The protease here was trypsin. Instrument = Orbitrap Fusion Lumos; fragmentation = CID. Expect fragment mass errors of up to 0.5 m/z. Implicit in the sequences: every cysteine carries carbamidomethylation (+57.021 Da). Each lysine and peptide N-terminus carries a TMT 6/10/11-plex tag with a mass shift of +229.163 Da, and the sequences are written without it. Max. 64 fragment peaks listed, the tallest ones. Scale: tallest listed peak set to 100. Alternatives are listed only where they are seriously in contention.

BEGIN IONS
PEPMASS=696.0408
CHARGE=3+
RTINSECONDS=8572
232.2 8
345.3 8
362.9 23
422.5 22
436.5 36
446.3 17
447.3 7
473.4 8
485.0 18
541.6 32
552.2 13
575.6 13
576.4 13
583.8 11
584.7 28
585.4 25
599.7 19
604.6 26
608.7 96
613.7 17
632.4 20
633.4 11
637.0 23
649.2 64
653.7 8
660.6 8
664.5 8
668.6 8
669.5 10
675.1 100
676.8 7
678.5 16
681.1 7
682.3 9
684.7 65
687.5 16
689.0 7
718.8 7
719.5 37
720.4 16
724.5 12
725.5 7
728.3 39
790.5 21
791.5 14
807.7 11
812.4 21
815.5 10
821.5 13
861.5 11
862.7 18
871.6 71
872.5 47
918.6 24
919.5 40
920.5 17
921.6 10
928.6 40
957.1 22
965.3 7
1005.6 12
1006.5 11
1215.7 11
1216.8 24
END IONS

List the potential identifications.
HASAAGFPLSGAASWTLGR
Estimated confidence: 99%
Next best: none in contention

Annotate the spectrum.
232.2	y_2
345.3	y_3
362.9	b_6++
436.5	b_7++
446.3	y_4
485.0	b_8++
541.6	b_9++
604.6	b_11-H2O++
608.7	y_12++
613.7	b_11++
632.4	y_5
649.2	b_12++
682.3	y_13++
684.7	b_13++
718.8	b_14-H2O++
719.5	y_6
720.4	y_6 isotope
724.5	b_6
725.5	b_6 isotope
728.3	b_14++
790.5	y_7
861.5	y_8
862.7	b_16-H2O++
871.6	b_16++ or b_7
918.6	y_9
1005.6	y_10
1215.7	y_12